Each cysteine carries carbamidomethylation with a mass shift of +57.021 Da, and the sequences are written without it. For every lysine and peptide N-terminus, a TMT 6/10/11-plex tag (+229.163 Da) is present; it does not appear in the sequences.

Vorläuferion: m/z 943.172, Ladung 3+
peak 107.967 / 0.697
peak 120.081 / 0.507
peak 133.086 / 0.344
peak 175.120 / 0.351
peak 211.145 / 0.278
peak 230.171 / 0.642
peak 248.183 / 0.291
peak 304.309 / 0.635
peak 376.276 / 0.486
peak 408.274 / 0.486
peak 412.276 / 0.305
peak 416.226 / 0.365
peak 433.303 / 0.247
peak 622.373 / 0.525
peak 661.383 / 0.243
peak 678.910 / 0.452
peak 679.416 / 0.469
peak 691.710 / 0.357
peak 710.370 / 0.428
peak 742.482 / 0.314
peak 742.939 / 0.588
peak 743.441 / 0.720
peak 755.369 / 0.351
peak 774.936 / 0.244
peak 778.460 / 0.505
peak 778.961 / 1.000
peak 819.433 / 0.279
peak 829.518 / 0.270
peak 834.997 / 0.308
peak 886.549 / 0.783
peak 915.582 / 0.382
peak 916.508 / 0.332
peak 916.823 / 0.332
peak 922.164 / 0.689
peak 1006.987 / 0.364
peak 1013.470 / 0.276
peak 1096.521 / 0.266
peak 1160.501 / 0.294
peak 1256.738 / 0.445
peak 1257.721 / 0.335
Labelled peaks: 175.120 y1, 416.226 y4, 755.369 y7, 1006.987 y18^2+, 408.274 b3^2+, 622.373 b7^2+, 678.910 b8^2+, 742.939 b9^2+, 778.460 b10^2+, 834.997 b11^2+, 230.171 cleaved tag, 679.416 b8^2+ 13C, 743.441 b9^2+ 13C
Peptide: LKDLEEGIQALM[Oxidation]QELED[Dehydrated]GSPR (20%); LKDLEEGIQALM[Oxidation]QELE[Dehydrated]DGSPR (15%); none of these (65%)
Measured neutral mass: 2826.494 Da

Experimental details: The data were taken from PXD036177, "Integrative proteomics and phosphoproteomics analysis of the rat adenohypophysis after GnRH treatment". This one is from Rattus norvegicus. Experimental condition: material: adenohypophysis; multiplexed conditions: negative control and GnRH (gonadorelin) treated. The proteins underwent trypsin digestion. Note that the data were acquired on Q Exactive HF with HCD fragmentation.